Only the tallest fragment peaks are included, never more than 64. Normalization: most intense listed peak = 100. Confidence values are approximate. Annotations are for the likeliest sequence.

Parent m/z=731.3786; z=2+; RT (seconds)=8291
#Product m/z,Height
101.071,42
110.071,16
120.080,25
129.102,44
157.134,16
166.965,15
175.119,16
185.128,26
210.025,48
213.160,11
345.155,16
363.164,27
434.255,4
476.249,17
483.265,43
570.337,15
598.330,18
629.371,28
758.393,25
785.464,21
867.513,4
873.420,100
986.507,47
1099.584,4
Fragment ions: 175.119 (y1 +R) | 570.337 (y6) | 758.393 (y8 +GM) | 873.420 (y9 +N[Deamidated]) | 986.507 (y10 +I) | 1099.584 (y11 +L) | 363.164 (b3 +FSQ) | 476.249 (b4 +L) | 345.155 (b3-H2O) | 101.071 (immonium Q) | 120.080 (immonium F)
Proposed peptide: FSQLIN[Deamidated]GMPAGAVR - 0.90
Modified residues: deamidation on N6
Chemical formula: C64H104N18O19S
Calculated monoisotopic mass: 1460.7446 Da
Bond coverage: 6 of 13
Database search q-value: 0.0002
Species: Pseudomonas putida
Measured neutral mass: 1460.743 Da

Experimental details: This one is from Pseudomonas putida KT2440. Sample conditions: strain: PaW85 (KT2440 isogenic); material: whole cells; genotype: rluA deletion; medium: M9 glucose + casamino acids; time: mid-log phase. Digestion was done with trypsin. Instrument = LTQ Orbitrap XL.